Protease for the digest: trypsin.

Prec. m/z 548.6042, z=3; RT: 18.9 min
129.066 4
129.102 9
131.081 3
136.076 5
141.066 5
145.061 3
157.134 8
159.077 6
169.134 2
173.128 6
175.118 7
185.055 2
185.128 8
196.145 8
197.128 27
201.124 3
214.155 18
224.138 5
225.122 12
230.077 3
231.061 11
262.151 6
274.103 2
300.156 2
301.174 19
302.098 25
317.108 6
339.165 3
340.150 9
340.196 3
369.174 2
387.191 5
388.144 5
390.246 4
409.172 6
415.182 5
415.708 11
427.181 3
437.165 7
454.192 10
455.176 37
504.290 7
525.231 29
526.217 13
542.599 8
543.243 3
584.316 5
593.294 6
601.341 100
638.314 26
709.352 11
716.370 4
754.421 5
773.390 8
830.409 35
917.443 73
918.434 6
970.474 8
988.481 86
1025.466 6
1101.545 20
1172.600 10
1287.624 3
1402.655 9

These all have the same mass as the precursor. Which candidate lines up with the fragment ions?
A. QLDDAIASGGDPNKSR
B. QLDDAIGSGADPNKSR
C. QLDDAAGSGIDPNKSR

A fits best. Looking at matched b and y ions, we get 16 for A, 13 for B and 12 for C.

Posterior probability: 0.99
Annotation:
131.081,int(AS-CO)
141.066,int(AS-H2O)
145.061,int(SG)
157.134,int(AI-CO)
159.077,int(AS)
175.118,y1
185.128,int(AI)
214.155,a2
224.138,b2-H2O
225.122,b2-NH3
230.077,int(GGD)
231.061,int(DD)
262.151,y2
300.156,int(DAI)
301.174,y5²⁺
302.098,int(DDA)
317.108,int(SGGD)
339.165,b3-H2O
340.150,b3-NH3
340.196,int(PNK)
390.246,y3
415.182,int(LDDA)
415.708,y8²⁺
454.192,b4-H2O
455.176,b4-NH3
504.290,y4
525.231,b5-H2O
526.217,b5-NH3
542.599,prec-H2O³⁺
543.243,b5
584.316,y5-NH3
601.341,y5
638.314,b6-H2O
709.352,b7-H2O
716.370,y6
773.390,y7
830.409,y8
917.443,y9
970.474,y10-H2O
988.481,y10
1025.466,b11-H2O
1172.600,y12
1287.624,y13
1402.655,y14